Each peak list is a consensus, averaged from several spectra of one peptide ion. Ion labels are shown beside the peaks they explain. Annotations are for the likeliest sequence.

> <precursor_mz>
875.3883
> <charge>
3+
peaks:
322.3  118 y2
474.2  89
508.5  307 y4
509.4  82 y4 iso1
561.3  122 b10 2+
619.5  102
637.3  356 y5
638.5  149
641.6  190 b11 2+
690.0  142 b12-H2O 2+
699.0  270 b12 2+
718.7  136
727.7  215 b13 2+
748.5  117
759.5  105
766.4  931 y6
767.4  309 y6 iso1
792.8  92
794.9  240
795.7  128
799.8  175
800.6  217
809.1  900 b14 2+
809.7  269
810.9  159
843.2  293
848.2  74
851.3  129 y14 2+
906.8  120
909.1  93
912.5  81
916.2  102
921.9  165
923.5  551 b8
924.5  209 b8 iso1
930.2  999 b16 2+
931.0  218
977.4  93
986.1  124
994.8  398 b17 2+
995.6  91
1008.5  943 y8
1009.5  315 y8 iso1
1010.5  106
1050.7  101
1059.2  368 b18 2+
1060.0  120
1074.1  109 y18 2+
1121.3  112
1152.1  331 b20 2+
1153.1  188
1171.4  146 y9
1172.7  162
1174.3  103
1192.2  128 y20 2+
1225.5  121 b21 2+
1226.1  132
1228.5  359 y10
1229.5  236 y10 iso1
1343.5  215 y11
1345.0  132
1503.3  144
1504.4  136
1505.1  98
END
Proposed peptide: KLHVC(+57.02)GNNPTC(+57.02)DGYEIEEGEFR - firm
Molecular formula: C110H166N32O39S2
Protein: DNA topoisomerase 1 (topA, P06612)
Protein positions: 679-700
Taxon: Escherichia coli
Order not fixed by the main ion series: K1-L2, H3-V4, C5-N8, P9-T10, E15-I16, G19-E20

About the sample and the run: Sample from Escherichia coli. Fragmentation by CID. Fragments were measured at unit resolution, so match them within 0.5 m/z.